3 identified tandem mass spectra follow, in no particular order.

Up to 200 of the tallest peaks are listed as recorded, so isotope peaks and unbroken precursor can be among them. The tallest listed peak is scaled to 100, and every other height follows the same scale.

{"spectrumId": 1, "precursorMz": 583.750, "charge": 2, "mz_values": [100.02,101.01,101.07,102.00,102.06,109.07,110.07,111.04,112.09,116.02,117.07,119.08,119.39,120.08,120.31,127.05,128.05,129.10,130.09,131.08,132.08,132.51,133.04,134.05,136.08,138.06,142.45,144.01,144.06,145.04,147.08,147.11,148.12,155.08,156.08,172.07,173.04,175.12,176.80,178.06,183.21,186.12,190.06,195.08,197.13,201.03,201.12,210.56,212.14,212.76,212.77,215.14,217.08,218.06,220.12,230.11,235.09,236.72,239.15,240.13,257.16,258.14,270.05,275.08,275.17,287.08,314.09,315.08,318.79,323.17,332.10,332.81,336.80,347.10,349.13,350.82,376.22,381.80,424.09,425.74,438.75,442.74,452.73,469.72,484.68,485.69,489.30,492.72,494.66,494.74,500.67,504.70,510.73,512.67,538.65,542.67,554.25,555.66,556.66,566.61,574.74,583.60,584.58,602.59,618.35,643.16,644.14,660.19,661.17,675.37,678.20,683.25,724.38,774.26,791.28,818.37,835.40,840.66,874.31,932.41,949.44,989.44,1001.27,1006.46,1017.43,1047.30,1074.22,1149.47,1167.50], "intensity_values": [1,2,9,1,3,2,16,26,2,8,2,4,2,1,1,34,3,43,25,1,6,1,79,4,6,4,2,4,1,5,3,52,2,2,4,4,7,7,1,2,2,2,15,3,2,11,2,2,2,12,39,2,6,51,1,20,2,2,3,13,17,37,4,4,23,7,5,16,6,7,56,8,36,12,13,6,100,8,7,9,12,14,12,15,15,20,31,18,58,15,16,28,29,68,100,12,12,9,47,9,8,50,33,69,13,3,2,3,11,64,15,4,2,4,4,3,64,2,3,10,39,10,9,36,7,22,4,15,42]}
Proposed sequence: C[Carbamidomethyl]GNC[Carbamidomethyl]GEITQK
Match probability: 99%
Could also be: none found
Share of listed intensity explained: 44%
Residues whose order the peaks leave open: none
Ion assignments:
  147.11 y1
  275.17 y2
  376.22 y3
  489.30 y4
  618.35 y5
  675.37 y6
  835.40 y7
  949.44 y8
  1006.46 y9
  218.06 b2
  332.10 b3
  678.20 b6
  791.28 b7
  129.10 y1-H2O
  130.09 y1-NH3
  257.16 y2-H2O
  258.14 y2-NH3
  818.37 y7-NH3
  932.41 y8-NH3
  989.44 y9-NH3
  314.09 b3-H2O
  315.08 b3-NH3
  660.19 b6-H2O
  661.17 b6-NH3
  774.26 b7-NH3
  874.31 b8-H2O
  133.04 a1
  190.06 a2
  574.74 parent-H2O++
  172.07 internal-GN
  197.13 internal-IT-H2O
  215.14 internal-IT
  230.11 internal-TQ
  275.08 internal-NC[Carbamidomethyl]
  347.10 internal-C[Carbamidomethyl]GE
  101.07 Imm-Q
  102.06 Imm-E
  134.05 a1 iso1
  148.12 y1 iso1

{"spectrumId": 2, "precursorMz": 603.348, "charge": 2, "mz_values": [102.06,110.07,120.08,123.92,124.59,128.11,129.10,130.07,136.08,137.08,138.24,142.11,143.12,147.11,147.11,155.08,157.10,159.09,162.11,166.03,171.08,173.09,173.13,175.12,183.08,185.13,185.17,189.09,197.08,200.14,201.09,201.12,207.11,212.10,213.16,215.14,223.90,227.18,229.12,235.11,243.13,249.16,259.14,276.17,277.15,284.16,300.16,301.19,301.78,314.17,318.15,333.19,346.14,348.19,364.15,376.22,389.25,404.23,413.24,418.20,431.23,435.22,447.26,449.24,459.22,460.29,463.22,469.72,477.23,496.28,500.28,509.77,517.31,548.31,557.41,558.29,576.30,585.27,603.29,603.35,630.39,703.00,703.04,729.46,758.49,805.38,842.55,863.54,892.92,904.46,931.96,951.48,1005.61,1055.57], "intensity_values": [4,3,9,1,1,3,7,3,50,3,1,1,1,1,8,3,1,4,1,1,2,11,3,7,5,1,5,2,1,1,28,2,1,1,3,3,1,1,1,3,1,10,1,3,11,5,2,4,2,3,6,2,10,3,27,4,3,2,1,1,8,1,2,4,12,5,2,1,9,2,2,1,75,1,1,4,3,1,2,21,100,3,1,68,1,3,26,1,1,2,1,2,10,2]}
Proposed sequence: EAYLVLGALTR
Match probability: 99%
Could also be: none found
Share of listed intensity explained: 80%
Residues whose order the peaks leave open: E1-A2
Ion assignments:
  175.12 y1
  276.17 y2
  389.25 y3
  460.29 y4
  517.31 y5
  630.39 y6
  729.46 y7
  842.55 y8
  1005.61 y9
  201.09 b2
  364.15 b3
  477.23 b4
  576.30 b5
  259.14 y2-NH3
  500.28 y5-NH3
  183.08 b2-H2O
  346.14 b3-H2O
  459.22 b4-H2O
  558.29 b5-H2O
  102.06 a1
  173.09 a2
  449.24 a4
  548.31 a5
  603.35 parent++
  185.13 internal-AL
  185.17 internal-LV-CO
  207.11 internal-AY-CO
  213.16 internal-LV
  215.14 internal-LT
  235.11 internal-AY
  249.16 internal-YL-CO
  277.15 internal-YL
  348.19 internal-AYL
  376.22 internal-YLV
  447.26 internal-AYLV
  136.08 Imm-Y
  137.08 Imm-Y iso1

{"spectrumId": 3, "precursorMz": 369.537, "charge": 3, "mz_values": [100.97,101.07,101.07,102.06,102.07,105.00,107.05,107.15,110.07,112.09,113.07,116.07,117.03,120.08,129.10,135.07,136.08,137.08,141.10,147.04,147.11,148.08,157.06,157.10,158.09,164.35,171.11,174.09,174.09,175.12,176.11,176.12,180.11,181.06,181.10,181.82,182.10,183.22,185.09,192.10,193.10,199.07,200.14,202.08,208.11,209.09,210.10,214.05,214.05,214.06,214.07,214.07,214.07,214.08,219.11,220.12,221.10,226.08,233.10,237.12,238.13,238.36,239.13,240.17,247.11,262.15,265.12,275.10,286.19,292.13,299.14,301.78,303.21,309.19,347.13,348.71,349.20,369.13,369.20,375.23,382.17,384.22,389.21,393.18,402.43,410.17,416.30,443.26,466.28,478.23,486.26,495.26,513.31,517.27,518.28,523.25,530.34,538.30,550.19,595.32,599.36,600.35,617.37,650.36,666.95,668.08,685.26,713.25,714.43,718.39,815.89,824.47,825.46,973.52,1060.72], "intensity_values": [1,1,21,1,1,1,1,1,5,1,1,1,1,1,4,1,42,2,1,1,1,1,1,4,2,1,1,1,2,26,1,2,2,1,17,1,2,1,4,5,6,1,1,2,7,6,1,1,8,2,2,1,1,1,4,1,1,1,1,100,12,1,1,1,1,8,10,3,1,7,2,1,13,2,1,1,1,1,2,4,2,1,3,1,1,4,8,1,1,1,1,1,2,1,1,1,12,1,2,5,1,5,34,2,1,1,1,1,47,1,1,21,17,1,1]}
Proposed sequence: TYQPSNIKR
Match probability: 99%
Could also be: none found
Share of listed intensity explained: 73%
Residues whose order the peaks leave open: T1-Y2
Ion assignments:
  175.12 y1
  303.21 y2
  416.30 y3
  530.34 y4
  617.37 y5
  309.19 y5++
  714.43 y6
  265.12 b2
  393.18 b3
  158.09 y1-NH3
  286.19 y2-NH3
  200.14 y3-NH3++
  513.31 y4-NH3
  599.36 y5-H2O
  600.35 y5-NH3
  348.71 y6-H2O++
  349.20 y6-NH3++
  824.47 y7-H2O
  825.46 y7-NH3
  247.11 b2-H2O
  237.12 a2
  157.10 internal-PS-CO
  174.09 internal-SN-CO
  185.09 internal-PS
  202.08 internal-SN
  292.13 internal-YQ
  299.14 internal-PSN
  443.26 internal-SNIK
  101.07 Imm-Q
  112.09 Imm-R-NH3
  136.08 Imm-Y
  102.07 Imm-Q iso1
  137.08 Imm-Y iso1
  176.12 y1 iso1
  238.13 a2 iso1
  239.13 a2 iso2

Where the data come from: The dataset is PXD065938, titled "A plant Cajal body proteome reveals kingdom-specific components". The sample under study is from Nicotiana benthamiana. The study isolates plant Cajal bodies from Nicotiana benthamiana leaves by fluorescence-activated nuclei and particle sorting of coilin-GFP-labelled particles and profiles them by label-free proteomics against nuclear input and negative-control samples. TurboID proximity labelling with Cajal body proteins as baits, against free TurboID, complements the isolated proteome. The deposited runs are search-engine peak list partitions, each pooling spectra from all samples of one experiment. Enzymatic digestion was performed using trypsin. Processing: isotope clusters collapsed and converted to charge 1; other peaks left as measured.